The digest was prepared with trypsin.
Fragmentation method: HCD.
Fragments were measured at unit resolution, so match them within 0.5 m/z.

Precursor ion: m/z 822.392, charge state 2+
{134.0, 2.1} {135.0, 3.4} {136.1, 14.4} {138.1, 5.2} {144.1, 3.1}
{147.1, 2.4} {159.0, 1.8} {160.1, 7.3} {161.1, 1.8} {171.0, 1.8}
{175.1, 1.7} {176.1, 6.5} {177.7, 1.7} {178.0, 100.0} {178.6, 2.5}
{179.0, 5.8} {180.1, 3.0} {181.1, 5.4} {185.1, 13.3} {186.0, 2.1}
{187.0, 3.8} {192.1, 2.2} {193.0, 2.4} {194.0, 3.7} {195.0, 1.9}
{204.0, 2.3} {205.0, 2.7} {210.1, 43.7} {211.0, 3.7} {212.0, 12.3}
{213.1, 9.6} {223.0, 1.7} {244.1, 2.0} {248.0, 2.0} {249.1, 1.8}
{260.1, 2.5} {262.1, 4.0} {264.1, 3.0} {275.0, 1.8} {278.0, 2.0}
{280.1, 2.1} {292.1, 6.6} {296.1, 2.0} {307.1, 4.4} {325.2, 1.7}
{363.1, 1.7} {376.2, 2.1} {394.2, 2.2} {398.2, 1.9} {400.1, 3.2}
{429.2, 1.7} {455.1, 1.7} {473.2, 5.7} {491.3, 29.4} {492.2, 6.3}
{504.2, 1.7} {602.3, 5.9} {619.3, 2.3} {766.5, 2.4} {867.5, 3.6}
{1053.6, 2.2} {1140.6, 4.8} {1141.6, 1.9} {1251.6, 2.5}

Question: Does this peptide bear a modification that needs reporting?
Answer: Yes. To report: carbamidomethylation on C13.

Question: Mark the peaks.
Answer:
y1 147.1
y2 307.1
y3 394.2
y4 491.3
y5 619.3
y6 766.5
y7 867.5
y9 1053.6
y10 1140.6
y4-18 473.2
y5-17 602.3
y11-17 1251.6
a2 185.1
imm(Y) 136.1
y4 M+1 492.2
y10 M+1 1141.6

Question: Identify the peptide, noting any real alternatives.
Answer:
- VIYQSGETFQPSC(+57.02)K	confident, 99%